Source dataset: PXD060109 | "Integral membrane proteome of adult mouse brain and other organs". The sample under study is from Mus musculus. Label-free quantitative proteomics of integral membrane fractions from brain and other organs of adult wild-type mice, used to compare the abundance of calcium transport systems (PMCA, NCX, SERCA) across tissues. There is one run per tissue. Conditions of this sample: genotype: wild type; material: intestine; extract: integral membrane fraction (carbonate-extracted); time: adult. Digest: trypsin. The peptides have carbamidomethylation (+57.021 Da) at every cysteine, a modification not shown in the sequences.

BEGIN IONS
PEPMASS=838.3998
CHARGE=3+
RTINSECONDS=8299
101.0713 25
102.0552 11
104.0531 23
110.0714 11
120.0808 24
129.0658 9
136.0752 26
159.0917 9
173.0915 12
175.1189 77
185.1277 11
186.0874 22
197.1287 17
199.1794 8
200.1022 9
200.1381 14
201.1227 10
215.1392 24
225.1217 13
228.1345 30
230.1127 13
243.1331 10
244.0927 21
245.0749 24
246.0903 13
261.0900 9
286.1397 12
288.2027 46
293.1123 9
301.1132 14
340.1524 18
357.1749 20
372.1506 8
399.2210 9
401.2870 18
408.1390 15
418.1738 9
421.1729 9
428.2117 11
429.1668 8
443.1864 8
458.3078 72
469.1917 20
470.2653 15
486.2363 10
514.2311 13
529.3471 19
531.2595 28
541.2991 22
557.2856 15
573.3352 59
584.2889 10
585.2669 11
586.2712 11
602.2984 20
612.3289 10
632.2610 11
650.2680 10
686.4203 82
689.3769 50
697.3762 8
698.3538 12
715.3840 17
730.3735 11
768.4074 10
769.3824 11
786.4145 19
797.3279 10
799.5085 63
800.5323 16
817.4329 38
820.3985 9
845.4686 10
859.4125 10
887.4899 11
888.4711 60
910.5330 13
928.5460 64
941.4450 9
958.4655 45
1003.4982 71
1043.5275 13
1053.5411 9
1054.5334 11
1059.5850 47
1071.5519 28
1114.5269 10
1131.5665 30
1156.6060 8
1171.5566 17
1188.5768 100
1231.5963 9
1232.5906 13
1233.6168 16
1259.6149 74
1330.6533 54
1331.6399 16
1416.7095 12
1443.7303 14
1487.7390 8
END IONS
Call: ELDEYFTQANDQMEIIDGLIR
Conf.: 99%
PTMs: none
Monoisotopic mass: 2512.1792 Da
Error: -0.6 ppm
Intensity explained: 38%
Bonds covered: 14 of 20
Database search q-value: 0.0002
Neutral mass: 2512.178 Da
Residues the ladder does not order: E1-L2, D3-Y5, T7-Q8, N10-Q12
Peak labels:
101.0713,imm(Q)
102.0552,a1
104.0531,imm(M)
120.0808,imm(F)
136.0752,imm(Y)
175.1189,y1
215.1392,a2
225.1217,b2-18
243.1331,b2
286.1397,internal IDG
288.2027,y2
301.1132,internal AND
340.1524,b3-18
399.2210,internal IIDG
401.2870,y3
408.1390,internal DEY
458.3078,y4
469.1917,b4-18
573.3352,y5
632.2610,b5-18
650.2680,b5
686.4203,y6
797.3279,b6
799.5085,y7
910.5330,y8-18
928.5460,y8
1059.5850,y9
1416.7095,y12
1487.7390,y13
Likely interfering peptide: ATMNLALAGDILAAGQDAQCQLLR/3 at m/z 838.76, with b2 173.0915, b4 418.1738, y4 529.3471, b5 531.2595, b6 602.2984, y5 689.3769, b7 715.3840, b8 786.4145, y6 817.4329, y7 888.4711, b10 958.4655, y8 1003.4982, b11 1071.5519, y10 1188.5768, y11 1259.6149, y12 1330.6533, y13 1443.7303